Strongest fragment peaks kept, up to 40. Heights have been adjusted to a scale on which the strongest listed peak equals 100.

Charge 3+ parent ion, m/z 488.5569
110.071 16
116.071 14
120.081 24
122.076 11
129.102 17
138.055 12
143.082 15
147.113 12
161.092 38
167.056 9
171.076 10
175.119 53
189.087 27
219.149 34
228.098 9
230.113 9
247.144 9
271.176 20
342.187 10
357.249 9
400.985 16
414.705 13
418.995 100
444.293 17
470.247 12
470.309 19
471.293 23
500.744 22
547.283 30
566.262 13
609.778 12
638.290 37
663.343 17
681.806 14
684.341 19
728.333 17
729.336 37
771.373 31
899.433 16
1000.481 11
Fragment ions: 175.119: y(1) +R; 547.283: y(5); 684.341: y(6) +H; 771.373: y(7) +S; 899.433: y(8) +Q; 1000.481: y(9) +T; 500.744: y(9)++; 566.262: y(10)++ +M; 609.778: y(11)++ +S; 638.290: y(12)++ +G; 681.806: y(13)++ +S; 189.087: b(2) +TS; 171.076: b(2)-H2O; 228.098: b(3)-H2O; 161.092: a(2); 230.113: TQ internal; 110.071: immonium H
Candidates: {"TSGSMTQSHGEVSR": 0.99}
Precursor error: +1.2 ppm
Explained intensity: 44%
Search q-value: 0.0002
Source protein: Histone acetyltransferase ESA1 (A0A0F7SKU6)
Residues: 265-278
Protein's organism: Phaffia rhodozyma
Observed mass: 1462.649 Da
Order not fixed by the main ion series: G10-S13

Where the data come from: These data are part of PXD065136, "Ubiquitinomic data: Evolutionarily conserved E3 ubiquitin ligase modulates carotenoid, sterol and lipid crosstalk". The specimen is from Phaffia rhodozyma. The sample: strain: CBS 6938; material: cells; time: 12 h culture; extract: K-ε-GG ubiquitin remnant peptide enrichment. Protease for the digest: trypsin. Tandem mass spectra were obtained on Q Exactive HF-X by means of HCD fragmentation.